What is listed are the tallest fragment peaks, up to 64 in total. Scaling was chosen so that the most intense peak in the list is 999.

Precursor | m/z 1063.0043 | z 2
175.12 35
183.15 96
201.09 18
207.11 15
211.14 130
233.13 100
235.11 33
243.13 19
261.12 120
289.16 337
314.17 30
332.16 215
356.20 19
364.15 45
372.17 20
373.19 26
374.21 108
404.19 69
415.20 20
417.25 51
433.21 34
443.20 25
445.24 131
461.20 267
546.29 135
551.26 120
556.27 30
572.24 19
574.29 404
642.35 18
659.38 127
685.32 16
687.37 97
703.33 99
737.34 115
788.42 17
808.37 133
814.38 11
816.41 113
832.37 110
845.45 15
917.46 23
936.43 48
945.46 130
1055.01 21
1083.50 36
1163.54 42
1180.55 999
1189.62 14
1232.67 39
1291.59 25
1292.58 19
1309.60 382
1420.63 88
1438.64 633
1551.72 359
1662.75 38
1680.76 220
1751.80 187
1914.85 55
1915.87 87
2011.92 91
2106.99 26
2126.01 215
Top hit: LPYAEIEEPFQAWFDGGR
Certainty: 99%
Modifications: none
Calculated monoisotopic mass: 2123.9953 Da
Share of listed intensity explained: 93%
Protein match: Counting factor associated protein D (NEMVEDRAFT_v1g185623, A7S4P4)
Position in protein: 42-59
Species: Nematostella vectensis
Precursor neutral mass: 2123.994 Da
Marked peaks: y(1) 175.12 | a(2) 183.15 | AE internal 201.09 | YA-CO internal 207.11 | b(2) 211.14 | PY-CO internal 233.13 | YA internal 235.11 | EI internal 243.13 | PY internal 261.12 | y(3) 289.16 | AEI internal 314.17 | PYA internal 332.16 | b(3)-H2O 356.20 | YAE internal 364.15 | EIE internal 372.17 | PFQ internal 373.19 | b(3) 374.21 | y(4) 404.19 | a(4) 417.25 | b(4) 445.24 | PYAE internal 461.20 | a(5) 546.29 | y(5) 551.26 | b(5)-H2O 556.27 | b(5) 574.29 | a(6) 659.38 | b(6) 687.37 | PYAEIE internal 703.33 | y(6) 737.34 | a(7) 788.42 | y(7) 808.37 | b(7) 816.41 | y(14)-NH3^2+ 832.37 | a(8) 917.46 | y(8) 936.43 | b(8) 945.46 | y(9) 1083.50 | y(10) 1180.55 | y(11)-H2O 1291.59 | y(11)-NH3 1292.58 | y(11) 1309.60 | y(12)-H2O 1420.63 | y(12) 1438.64 | y(13) 1551.72 | y(14)-H2O 1662.75 | y(14) 1680.76 | y(15) 1751.80 | y(16) 1914.85 | y(16) M+1 1915.87 | y(17) 2011.92

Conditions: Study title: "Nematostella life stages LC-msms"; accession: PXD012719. The material is from Nematostella vectensis. enzyme=trypsin. Recorded on Q Exactive. Fragments with a clear isotope pattern were recalculated as singly charged ions.